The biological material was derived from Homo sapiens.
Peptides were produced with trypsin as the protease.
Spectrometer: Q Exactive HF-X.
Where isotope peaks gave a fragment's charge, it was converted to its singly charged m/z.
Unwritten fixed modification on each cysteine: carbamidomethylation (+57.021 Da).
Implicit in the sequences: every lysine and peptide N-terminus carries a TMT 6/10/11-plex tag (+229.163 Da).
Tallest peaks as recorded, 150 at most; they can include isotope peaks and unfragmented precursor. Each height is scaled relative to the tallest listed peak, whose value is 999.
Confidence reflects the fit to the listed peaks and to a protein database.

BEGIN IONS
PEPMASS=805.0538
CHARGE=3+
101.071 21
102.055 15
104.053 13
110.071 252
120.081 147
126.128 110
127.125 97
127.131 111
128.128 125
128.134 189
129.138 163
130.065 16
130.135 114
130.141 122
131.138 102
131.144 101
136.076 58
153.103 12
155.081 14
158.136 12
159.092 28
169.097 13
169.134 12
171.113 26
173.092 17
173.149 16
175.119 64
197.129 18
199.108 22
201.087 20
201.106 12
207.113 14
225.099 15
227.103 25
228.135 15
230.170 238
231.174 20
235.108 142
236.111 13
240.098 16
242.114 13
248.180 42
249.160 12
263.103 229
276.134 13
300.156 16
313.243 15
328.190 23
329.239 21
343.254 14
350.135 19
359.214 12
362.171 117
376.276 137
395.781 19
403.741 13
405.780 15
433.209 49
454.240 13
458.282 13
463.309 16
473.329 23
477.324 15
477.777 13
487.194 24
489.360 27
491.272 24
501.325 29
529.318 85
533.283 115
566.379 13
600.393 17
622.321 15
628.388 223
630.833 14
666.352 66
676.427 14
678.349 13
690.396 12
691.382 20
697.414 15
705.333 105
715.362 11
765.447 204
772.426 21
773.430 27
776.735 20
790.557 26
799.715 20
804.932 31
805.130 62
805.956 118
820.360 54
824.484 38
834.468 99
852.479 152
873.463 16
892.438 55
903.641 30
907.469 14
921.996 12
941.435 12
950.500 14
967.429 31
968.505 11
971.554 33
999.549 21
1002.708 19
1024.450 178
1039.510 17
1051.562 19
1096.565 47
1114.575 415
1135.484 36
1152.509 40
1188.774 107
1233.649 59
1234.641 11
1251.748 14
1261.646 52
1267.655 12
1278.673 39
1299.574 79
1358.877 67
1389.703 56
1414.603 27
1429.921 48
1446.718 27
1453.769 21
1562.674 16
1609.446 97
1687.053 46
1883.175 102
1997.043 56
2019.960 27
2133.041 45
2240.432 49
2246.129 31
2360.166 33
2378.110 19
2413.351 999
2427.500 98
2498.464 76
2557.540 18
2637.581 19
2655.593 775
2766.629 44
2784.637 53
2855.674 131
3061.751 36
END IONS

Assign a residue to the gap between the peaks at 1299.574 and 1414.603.
The spacing of 115.029 matches aspartate (D), whose residue mass is 115.027.

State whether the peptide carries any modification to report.
Yep: deamidation on N13.

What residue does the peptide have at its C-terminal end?
It is arginine (R).

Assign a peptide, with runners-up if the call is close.
EGLVHSFDFQGFN[Deamidated]GDWTAR
Confidence in the match: confident

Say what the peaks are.
1114.575 b8 | 110.071 imm. H | 230.170 tag ion | 628.388 b4 | 765.447 b5 | 128.134 reporter | 1024.450 y9 | 129.138 reporter | 852.479 b6 | 120.081 imm. F | 128.128 reporter | 130.141 reporter | 533.283 y4 | 130.135 reporter | 127.131 reporter | 126.128 reporter | 705.333 y6 | 131.138 reporter | 131.144 reporter | 834.468 b6-H2O | 127.125 reporter | 529.318 b3 | 1299.574 y11 | 175.119 y1 | 1233.649 a9 | 1389.703 b10 | 820.360 y7 | 1261.646 b9 | 1096.565 b8-H2O | 1152.509 y10 | 824.484 a6 | 1135.484 y10-NH3 | 971.554 a7 | 967.429 y8 | 501.325 a3 | 159.092 imm. W | 1414.603 y12 | 1446.718 b11 | 491.272 b7-H2O²⁺ | 487.194 int. HSFD | 101.071 imm. Q | 999.549 b7 | 231.174 tag ion M+1 | 350.135 int. SFD | 600.393 a4 | 622.321 b9-H2O²⁺ | 102.055 imm. E | 359.214 b1

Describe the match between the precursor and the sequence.
With a calculated m/z of 805.0519, the error comes to +2.4 ppm.